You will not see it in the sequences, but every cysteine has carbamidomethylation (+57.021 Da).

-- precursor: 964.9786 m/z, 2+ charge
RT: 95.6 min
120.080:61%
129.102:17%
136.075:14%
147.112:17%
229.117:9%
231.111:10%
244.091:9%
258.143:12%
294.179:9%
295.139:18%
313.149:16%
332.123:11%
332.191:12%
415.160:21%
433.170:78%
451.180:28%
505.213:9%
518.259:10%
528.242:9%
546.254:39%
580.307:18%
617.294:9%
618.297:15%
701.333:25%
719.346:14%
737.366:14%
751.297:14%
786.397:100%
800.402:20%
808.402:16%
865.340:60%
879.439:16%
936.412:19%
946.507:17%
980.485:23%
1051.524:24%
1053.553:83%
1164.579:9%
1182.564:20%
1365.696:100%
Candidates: {"N[+0.9840]SFTIPSQPGIPEEVGAGK": "high, 90%"}
Elemental formula: C85H133N21O30; Theoretical neutral mass: 1927.9527 Da; Precursor error: -5.2 ppm; Intensity explained: 61%; Backbone bonds with an ion: 6 of 18; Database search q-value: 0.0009; Protein: Titin (Ttn, A2ASS6); Taxon: Mus musculus; Observed mass: 1927.943 Da; Order not fixed by the main ion series: N1-T4, P6-Q8, P9-I11, P12-V15, G16-G18
Assignments: {"y1 +K": 147.112, "y4 +GAG": 332.191, "y8": 786.397, "y11 +PGI": 1053.553, "y14 +PSQ": 1365.696, "b4": 451.180, "y1-H2O": 129.102, "y3-NH3": 258.143, "y12-NH3": 1164.579, "b3-H2O": 332.123, "b4-H2O": 433.170, "b5-H2O": 546.254, "internal EV": 229.117, "internal PSQ-H2O": 295.139, "internal PSQ": 313.149, "internal PSQPGI": 580.307, "imm(F)": 120.080}

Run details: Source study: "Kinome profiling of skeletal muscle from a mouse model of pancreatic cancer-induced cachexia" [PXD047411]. The sample was sourced from Mus musculus. The study examines how pancreatic cancer-induced cachexia changes the active kinome of skeletal muscle. Mice received orthotopic pancreatic cancer cells or a sham surgery. Quadriceps muscle was collected when tumour-bearing mice showed cachexia and was profiled by kinase inhibitor bead enrichment and LC-MS/MS. Sample conditions: strain: C57BL/6J; material: quadriceps muscle; extract: multiplexed kinase inhibitor bead enrichment. Protease used: trypsin. These are HCD spectra acquired on Q Exactive HF.